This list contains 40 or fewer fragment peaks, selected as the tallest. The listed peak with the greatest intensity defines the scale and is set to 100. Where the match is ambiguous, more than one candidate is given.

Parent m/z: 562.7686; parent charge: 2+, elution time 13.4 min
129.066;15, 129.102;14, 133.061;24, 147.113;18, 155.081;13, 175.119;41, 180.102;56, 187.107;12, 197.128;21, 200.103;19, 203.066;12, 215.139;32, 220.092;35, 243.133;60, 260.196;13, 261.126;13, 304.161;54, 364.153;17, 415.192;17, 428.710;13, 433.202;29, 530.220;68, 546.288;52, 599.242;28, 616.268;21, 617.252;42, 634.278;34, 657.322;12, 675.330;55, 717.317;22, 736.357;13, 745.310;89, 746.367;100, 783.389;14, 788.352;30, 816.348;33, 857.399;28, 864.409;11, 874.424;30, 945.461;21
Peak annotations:
m/z 147.113: y1 +K
m/z 260.196: y2 +I
m/z 736.357: y6
m/z 864.409: y7 +Q
m/z 261.126: b2 +IM(+15.99)
m/z 129.102: y1-H2O
m/z 197.128: b2-CH4SO
Peptide call: IM(+15.99)QAM(+15.99)EEIK, fairly confident
Modified residues: oxidation on M2 and oxidation on M5
Formula: C46H81N11O17S2
Calculated mass: 1123.5253 Da
Precursor error: -2.4 ppm
Share of listed intensity explained: 8%
Measured neutral mass: 1123.523 Da
Order taken from the database: I1-M2, A4-E7

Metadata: The protease here was trypsin. Fragmentation by HCD; spectra measured on Q Exactive.